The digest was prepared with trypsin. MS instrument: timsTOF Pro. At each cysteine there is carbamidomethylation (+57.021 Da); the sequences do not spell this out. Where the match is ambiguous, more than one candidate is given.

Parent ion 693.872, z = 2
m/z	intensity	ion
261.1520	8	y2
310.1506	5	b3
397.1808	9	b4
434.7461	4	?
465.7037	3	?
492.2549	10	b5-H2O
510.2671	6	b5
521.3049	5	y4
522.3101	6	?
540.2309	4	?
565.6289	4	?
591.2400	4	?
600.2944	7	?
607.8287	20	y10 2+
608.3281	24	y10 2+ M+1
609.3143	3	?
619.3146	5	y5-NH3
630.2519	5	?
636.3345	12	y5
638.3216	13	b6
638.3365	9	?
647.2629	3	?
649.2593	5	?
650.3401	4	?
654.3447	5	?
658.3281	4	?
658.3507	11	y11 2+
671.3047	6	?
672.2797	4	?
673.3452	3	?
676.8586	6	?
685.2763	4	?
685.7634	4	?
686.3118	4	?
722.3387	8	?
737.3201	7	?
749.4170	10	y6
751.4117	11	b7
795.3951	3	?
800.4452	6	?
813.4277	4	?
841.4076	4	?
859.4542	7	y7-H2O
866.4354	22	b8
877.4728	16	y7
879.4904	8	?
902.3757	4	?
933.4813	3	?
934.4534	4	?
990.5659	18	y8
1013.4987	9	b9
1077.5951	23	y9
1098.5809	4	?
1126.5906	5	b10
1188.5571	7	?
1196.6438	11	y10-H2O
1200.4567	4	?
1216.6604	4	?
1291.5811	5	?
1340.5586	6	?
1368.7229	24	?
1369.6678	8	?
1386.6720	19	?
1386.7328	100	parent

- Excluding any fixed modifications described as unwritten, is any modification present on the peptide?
  None.

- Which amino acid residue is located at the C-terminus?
  K (lysine).

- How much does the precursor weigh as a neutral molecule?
  1385.729 Da, calculated as (m/z − 1.00728) × 2.

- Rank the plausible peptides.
    ATHSIQLDFINK [near certain]

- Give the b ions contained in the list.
  b3, b4, b5, b6, b7, b8, b9 and b10.

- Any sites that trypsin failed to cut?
  The peptide contains none.

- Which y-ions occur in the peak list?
  y2, y4, y5, y6, y7, y8, y9, y10 and y11.